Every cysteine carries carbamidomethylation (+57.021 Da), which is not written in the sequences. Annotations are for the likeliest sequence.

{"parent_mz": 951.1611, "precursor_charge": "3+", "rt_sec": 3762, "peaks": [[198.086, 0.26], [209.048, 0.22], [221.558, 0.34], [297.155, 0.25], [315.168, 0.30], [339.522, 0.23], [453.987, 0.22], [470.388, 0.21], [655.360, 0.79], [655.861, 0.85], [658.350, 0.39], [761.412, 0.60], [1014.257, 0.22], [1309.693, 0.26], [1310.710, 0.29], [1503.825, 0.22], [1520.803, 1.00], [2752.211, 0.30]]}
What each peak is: 658.350 y6, 1309.693 y12, 655.360 y12++, 1520.803 y14 +PN, 315.168 b3 +QSV, 198.086 b2-H2O, 297.155 b3-H2O, 655.861 y12++ M+1
Leading candidate: QSVQSATSSATAVIPNPPTIKDSPAVER 60%

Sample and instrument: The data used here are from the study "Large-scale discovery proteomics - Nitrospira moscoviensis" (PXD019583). Source organism: Nitrospira moscoviensis. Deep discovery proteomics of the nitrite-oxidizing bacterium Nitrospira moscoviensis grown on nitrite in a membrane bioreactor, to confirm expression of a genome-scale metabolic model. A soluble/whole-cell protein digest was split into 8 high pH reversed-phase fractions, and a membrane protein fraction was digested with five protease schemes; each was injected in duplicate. Sample conditions: run type: fraction series; strain: M-1; genome: NZ_CP011801.1; material: cells; medium: NOB mineral salts medium with nitrite; setting: membrane bioreactor, steady state; extract: soluble protein fraction, high pH reversed-phase fractionated; fraction: high pH fraction 8. Digestion: trypsin. Analysis was carried out on Q Exactive.